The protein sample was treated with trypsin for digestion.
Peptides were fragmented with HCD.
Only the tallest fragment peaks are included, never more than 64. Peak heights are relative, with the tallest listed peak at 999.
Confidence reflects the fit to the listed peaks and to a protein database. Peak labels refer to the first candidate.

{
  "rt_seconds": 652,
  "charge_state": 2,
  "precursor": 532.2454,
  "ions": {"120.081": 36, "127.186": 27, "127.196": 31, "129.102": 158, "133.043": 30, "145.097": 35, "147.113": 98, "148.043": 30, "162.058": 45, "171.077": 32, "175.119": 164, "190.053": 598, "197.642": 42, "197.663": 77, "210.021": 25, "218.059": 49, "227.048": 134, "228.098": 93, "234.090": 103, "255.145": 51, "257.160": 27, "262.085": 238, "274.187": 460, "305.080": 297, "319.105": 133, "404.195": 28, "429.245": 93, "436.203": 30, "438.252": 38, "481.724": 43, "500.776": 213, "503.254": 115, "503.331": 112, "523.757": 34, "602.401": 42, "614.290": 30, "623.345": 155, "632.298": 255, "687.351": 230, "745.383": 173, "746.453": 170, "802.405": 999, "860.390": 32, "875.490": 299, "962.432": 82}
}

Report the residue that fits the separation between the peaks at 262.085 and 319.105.
A difference of 57.020 is observed; it matches glycine (G), residue mass 57.021.

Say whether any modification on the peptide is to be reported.
Yes, it carries carbamidomethylation on C2.

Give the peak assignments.
y1 (175.12), y2 (274.19), y4 (503.25), y5 (632.30), y6 (745.38), y7 (802.41), y8 (962.43), y8++ (481.72), b2 (262.09), b3 (319.11), y2-NH3 (257.16), y5-H2O (614.29), a2 (234.09), internal C(cam)G (218.06), immonium C(cam) (133.04)

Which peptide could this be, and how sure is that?
TC(cam)GLENDVR
P(correct): 99%
Other possibilities: -